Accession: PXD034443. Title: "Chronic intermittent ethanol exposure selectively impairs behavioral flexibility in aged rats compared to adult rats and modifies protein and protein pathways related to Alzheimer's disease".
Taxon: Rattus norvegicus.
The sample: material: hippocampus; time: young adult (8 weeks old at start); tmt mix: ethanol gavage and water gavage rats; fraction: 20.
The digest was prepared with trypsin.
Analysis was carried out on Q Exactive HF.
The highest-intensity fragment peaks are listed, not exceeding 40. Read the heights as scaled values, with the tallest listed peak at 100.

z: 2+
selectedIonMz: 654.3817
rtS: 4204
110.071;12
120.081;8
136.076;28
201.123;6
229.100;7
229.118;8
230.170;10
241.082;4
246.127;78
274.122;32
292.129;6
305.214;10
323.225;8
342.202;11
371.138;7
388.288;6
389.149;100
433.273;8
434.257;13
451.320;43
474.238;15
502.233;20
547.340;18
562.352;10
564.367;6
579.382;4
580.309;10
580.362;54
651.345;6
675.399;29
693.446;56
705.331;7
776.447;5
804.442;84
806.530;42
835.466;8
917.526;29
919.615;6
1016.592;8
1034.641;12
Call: C[Carbamidomethyl]IDILIEK[TMTpro] (prob. 0.99)
Molecular formula: C52[13C]7H103N11[15N]2O17S | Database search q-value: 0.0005 | Residues the ladder does not order: C1-I2
Assigned peaks: 451.32 is y1 +K[TMTpro] | 580.36 is y2 +E | 693.45 is y3 +I | 806.53 is y4 +L | 919.62 is y5 +I | 1034.64 is y6 +D | 274.12 is b2 +C[Carbamidomethyl]I | 389.15 is b3 +D | 502.23 is b4 +I | 562.35 is y2-H2O | 371.14 is b3-H2O | 246.13 is a2 | 474.24 is a4 | 201.12 is int(ID-CO) | 229.12 is int(ID) | 342.20 is int(IDI) | 305.21 is cleaved tag